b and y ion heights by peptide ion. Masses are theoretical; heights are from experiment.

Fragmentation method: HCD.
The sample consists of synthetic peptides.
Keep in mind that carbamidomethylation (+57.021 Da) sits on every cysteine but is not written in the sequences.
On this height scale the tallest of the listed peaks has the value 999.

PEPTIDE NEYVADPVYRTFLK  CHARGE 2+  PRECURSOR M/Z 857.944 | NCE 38
m/z 147.113 intensiteit 50 "y1"; m/z 244.093 intensiteit 649 "b2"; m/z 260.197 intensiteit 40 "y2"; m/z 407.156 intensiteit 669 "b3"; m/z 506.225 intensiteit 30 "b4";
m/z 508.313 intensiteit 30 "y4"; m/z 512.303 intensiteit 50 "y8++"; m/z 664.414 intensiteit 30 "y5"; m/z 736.401 intensiteit 40 "y12++"; m/z 827.477 intensiteit 50 "y6";
m/z 926.546 intensiteit 20 "y7"; m/z 1023.599 intensiteit 999 "y8"; m/z 1138.625 intensiteit 80 "y9"; m/z 1209.663 intensiteit 140 "y10"; m/z 1308.731 intensiteit 80 "y11";
m/z 1471.794 intensiteit 20 "y12"

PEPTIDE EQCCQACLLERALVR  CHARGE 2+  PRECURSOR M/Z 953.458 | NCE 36
m/z 175.119 intensiteit 999 "y1"; m/z 258.108 intensiteit 210 "b2"; m/z 274.187 intensiteit 110 "y2"; m/z 387.271 intensiteit 170 "y3"; m/z 418.139 intensiteit 120 "b3";
m/z 458.309 intensiteit 360 "y4"; m/z 565.329 intensiteit 60 "y9++"; m/z 600.848 intensiteit 110 "y10++"; m/z 614.410 intensiteit 220 "y5"; m/z 664.877 intensiteit 50 "y11++";
m/z 744.892 intensiteit 130 "y12++"; m/z 824.908 intensiteit 170 "y13++"; m/z 856.536 intensiteit 40 "y7"; m/z 888.937 intensiteit 460 "y14++"

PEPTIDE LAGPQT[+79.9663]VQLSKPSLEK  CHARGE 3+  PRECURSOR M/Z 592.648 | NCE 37
m/z 147.113 intensiteit 450 "y1"; m/z 185.128 intensiteit 300 "b2"; m/z 242.150 intensiteit 150 "b3"; m/z 276.155 intensiteit 200 "y2"; m/z 476.271 intensiteit 110 "y4";
m/z 515.301 intensiteit 130 "y9++"; m/z 573.324 intensiteit 999 "y5"; m/z 701.419 intensiteit 150 "y6"; m/z 788.451 intensiteit 509 "y7"; m/z 901.535 intensiteit 340 "y8";
m/z 1029.594 intensiteit 190 "y9"; m/z 1128.662 intensiteit 80 "y10"

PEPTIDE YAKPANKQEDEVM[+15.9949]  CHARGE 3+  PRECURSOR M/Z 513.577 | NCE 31
m/z 166.053 intensiteit 999 "y1"; m/z 235.108 intensiteit 100 "b2"; m/z 265.122 intensiteit 110 "y2"; m/z 363.203 intensiteit 70 "b3"; m/z 451.248 intensiteit 20 "b8++";
m/z 515.769 intensiteit 60 "b9++"; m/z 531.293 intensiteit 20 "b5"; m/z 573.283 intensiteit 120 "b10++"; m/z 588.764 intensiteit 20 "y10++"; m/z 637.804 intensiteit 210 "b11++";
m/z 645.336 intensiteit 40 "b6"; m/z 652.811 intensiteit 10 "y11++"; m/z 687.338 intensiteit 110 "b12++"; m/z 688.330 intensiteit 40 "y12++"; m/z 773.430 intensiteit 20 "b7";
m/z 894.387 intensiteit 20 "y7"; m/z 901.489 intensiteit 20 "b8"; m/z 1030.532 intensiteit 10 "b9"; m/z 1274.601 intensiteit 10 "b11"

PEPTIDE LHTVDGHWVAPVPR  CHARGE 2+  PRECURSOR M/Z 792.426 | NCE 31
m/z 175.119 intensiteit 60 "y1"; m/z 251.150 intensiteit 999 "b2"; m/z 272.172 intensiteit 150 "y2"; m/z 352.198 intensiteit 270 "b3"; m/z 371.240 intensiteit 10 "y3";
m/z 451.266 intensiteit 30 "b4"; m/z 468.293 intensiteit 280 "y4"; m/z 481.272 intensiteit 30 "y8++"; m/z 509.783 intensiteit 20 "y9++"; m/z 539.330 intensiteit 360 "y5";
m/z 558.783 intensiteit 20 "b10++"; m/z 566.293 intensiteit 80 "b5"; m/z 567.296 intensiteit 50 "y10++"; m/z 616.830 intensiteit 20 "y11++"; m/z 623.315 intensiteit 30 "b6";
m/z 638.398 intensiteit 280 "y6"; m/z 667.354 intensiteit 320 "y12++"; m/z 735.884 intensiteit 390 "y13++"; m/z 760.374 intensiteit 90 "b7"; m/z 824.478 intensiteit 400 "y7";
m/z 946.453 intensiteit 80 "b8"; m/z 961.537 intensiteit 160 "y8"; m/z 1018.558 intensiteit 529 "y9"; m/z 1045.521 intensiteit 90 "b9"; m/z 1116.558 intensiteit 90 "b10";
m/z 1133.585 intensiteit 480 "y10"; m/z 1232.653 intensiteit 400 "y11"; m/z 1312.680 intensiteit 40 "b12"; m/z 1333.701 intensiteit 739 "y12"

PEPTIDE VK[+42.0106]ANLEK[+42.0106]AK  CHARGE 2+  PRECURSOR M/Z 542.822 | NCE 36
m/z 147.113 intensiteit 70 "y1"; m/z 218.150 intensiteit 100 "y2"; m/z 228.134 intensiteit 50 "b4++"; m/z 270.181 intensiteit 470 "b2"; m/z 341.218 intensiteit 100 "b3";
m/z 388.255 intensiteit 390 "y3"; m/z 455.261 intensiteit 20 "b4"; m/z 493.287 intensiteit 90 "y8++"; m/z 517.298 intensiteit 240 "y4"; m/z 568.345 intensiteit 20 "b5";
m/z 630.382 intensiteit 180 "y5"; m/z 697.388 intensiteit 10 "b6"; m/z 744.425 intensiteit 390 "y6"; m/z 815.462 intensiteit 999 "y7"; m/z 985.568 intensiteit 140 "y8"

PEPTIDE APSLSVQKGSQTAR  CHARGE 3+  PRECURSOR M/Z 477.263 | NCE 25
m/z 169.097 intensiteit 115 "b2"; m/z 256.129 intensiteit 51 "b3"; m/z 347.204 intensiteit 13 "y3"; m/z 369.213 intensiteit 38 "b4"; m/z 374.209 intensiteit 26 "y7++";
m/z 438.238 intensiteit 51 "y8++"; m/z 475.262 intensiteit 26 "y4"; m/z 487.773 intensiteit 90 "y9++"; m/z 531.289 intensiteit 461 "y10++"; m/z 562.294 intensiteit 26 "y5";
m/z 587.831 intensiteit 218 "y11++"; m/z 619.316 intensiteit 115 "y6"; m/z 631.347 intensiteit 999 "y12++"; m/z 679.873 intensiteit 179 "y13++"; m/z 747.411 intensiteit 51 "y7";
m/z 875.469 intensiteit 26 "y8"

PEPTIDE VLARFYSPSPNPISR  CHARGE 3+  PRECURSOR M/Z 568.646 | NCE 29
m/z 175.119 intensiteit 60 "y1"; m/z 213.160 intensiteit 90 "b2"; m/z 236.648 intensiteit 100 "y4++"; m/z 262.151 intensiteit 50 "y2"; m/z 342.195 intensiteit 569 "y6++";
m/z 375.235 intensiteit 30 "y3"; m/z 385.711 intensiteit 20 "y7++"; m/z 419.235 intensiteit 30 "b7++"; m/z 434.238 intensiteit 140 "y8++"; m/z 440.298 intensiteit 30 "b4";
m/z 467.761 intensiteit 60 "b8++"; m/z 472.288 intensiteit 979 "y4"; m/z 477.754 intensiteit 20 "y9++"; m/z 511.277 intensiteit 40 "b9++"; m/z 586.331 intensiteit 220 "y5";
m/z 683.383 intensiteit 999 "y6"; m/z 746.389 intensiteit 360 "y13++"; m/z 750.430 intensiteit 170 "b6"; m/z 770.416 intensiteit 170 "y7"; m/z 802.931 intensiteit 140 "y14++";
m/z 837.462 intensiteit 629 "b7"; m/z 867.468 intensiteit 220 "y8"; m/z 954.500 intensiteit 40 "y9"; m/z 1021.547 intensiteit 609 "b9"; m/z 1232.642 intensiteit 30 "b11"

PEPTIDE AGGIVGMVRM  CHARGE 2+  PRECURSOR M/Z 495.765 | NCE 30
m/z 129.066 intensiteit 30 "b2"; m/z 186.087 intensiteit 140 "b3"; m/z 299.171 intensiteit 260 "b4"; m/z 306.159 intensiteit 30 "y2"; m/z 346.683 intensiteit 20 "y6++";
m/z 398.240 intensiteit 40 "b5"; m/z 405.228 intensiteit 60 "y3"; m/z 536.268 intensiteit 90 "y4"; m/z 593.290 intensiteit 939 "y5"; m/z 692.358 intensiteit 999 "y6";
m/z 805.442 intensiteit 30 "y7"; m/z 862.464 intensiteit 60 "y8"; m/z 919.485 intensiteit 40 "y9"

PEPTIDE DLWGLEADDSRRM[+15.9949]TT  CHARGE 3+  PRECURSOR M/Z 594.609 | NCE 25
m/z 229.118 intensiteit 130 "b2"; m/z 384.195 intensiteit 40 "y6++"; m/z 415.198 intensiteit 50 "b3"; m/z 441.709 intensiteit 20 "y7++"; m/z 472.219 intensiteit 50 "b4";
m/z 499.222 intensiteit 10 "y8++"; m/z 534.741 intensiteit 60 "y9++"; m/z 585.303 intensiteit 10 "b5"; m/z 599.262 intensiteit 160 "y10++"; m/z 655.804 intensiteit 140 "y11++";
m/z 684.315 intensiteit 999 "y12++"; m/z 777.354 intensiteit 789 "y13++"